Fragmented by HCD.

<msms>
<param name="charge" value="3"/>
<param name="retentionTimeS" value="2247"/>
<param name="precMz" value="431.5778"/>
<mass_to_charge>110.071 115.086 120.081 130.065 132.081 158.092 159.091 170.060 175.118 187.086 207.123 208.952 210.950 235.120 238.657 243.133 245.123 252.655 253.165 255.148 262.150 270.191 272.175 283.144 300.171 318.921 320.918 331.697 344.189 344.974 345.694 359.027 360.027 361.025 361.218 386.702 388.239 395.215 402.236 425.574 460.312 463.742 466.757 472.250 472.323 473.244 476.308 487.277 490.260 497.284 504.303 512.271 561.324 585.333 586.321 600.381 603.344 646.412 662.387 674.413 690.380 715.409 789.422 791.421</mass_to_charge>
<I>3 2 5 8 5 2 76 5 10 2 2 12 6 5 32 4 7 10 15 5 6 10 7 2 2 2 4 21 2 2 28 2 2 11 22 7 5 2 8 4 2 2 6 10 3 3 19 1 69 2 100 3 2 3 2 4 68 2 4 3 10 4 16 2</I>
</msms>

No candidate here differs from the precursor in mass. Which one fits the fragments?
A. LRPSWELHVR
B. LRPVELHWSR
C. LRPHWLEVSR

LRPHWLEVSR, option C.

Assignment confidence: 0.99
Annotated peaks:
ion	m/z
b4+	504.303
immonium W	159.091
y4+	490.260
y5+	603.344
b5++	345.694
y3+	361.218
a4+	476.308
y6+	789.422
b2-NH3+	253.165
y4-H2O+	472.250
b4++	252.655
b5+	690.380
y1+	175.118
b2+	270.191
b6++	402.236
y6-NH3++	386.702
internal-WL-CO	272.175
y2-NH3+	245.123
y2+	262.150
b7++	466.757
internal-PH	235.120
a5+	662.387
internal-LE	243.133
p-H2O+++	425.574
y8++	512.271
immonium H	110.071
y5-H2O+	585.333
y1-NH3+	158.092
y7++	463.742
internal-PH-CO	207.123
y3-NH3+	344.189
internal-WL	300.171
y5-NH3+	586.321
y6++	395.215
b4-NH3+	487.277